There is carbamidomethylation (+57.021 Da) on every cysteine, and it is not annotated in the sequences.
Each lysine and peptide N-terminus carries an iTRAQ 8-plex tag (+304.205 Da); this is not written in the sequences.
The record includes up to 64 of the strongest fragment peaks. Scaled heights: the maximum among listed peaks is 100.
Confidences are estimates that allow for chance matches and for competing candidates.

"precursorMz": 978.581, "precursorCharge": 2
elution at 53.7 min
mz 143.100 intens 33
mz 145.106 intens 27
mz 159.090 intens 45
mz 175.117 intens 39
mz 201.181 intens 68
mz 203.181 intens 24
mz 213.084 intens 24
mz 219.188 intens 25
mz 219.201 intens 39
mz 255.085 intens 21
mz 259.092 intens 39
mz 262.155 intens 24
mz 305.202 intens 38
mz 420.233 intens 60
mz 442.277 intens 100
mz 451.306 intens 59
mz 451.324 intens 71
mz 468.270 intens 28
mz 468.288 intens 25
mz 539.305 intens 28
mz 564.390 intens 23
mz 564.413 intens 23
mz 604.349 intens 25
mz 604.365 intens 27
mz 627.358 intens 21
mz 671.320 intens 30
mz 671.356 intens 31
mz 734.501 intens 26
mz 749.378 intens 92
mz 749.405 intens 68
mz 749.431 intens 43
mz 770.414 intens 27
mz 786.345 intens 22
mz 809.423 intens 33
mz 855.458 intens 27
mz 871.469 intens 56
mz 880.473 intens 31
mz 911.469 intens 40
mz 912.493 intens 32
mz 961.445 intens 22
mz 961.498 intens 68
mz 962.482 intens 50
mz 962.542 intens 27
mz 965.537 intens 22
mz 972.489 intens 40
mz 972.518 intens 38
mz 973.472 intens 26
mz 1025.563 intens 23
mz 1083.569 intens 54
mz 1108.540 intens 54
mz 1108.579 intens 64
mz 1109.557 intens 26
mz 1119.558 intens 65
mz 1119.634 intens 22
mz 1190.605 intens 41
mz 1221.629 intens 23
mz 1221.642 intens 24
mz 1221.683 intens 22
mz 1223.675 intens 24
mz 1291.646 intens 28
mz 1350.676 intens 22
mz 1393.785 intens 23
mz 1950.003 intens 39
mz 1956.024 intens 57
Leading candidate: YASIGDIVVAVIK
Confidence: 0.90
Elemental formula: C77[13C]14H154N20[15N]2O24
Calculated monoisotopic mass: 1955.1917 Da
Intensity explained: 9%
Bonds covered: 6 of 12
Observed mass: 1955.147 Da
Peaks accounted for:
ion	m/z
y1 +K	451.324
y2 +I	564.390
y4 +AV	734.501
b1 +Y	468.270
b2 +A	539.305
b6	911.469

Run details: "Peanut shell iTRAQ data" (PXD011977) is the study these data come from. Organism: Arachis hypogaea. Experimental condition: run type: fraction series; material: shell; extract: high-pH reversed-phase peptide fraction; itraq channels: mixed treatment conditions. enzyme=trypsin. Acquisition instrument: TripleTOF 5600.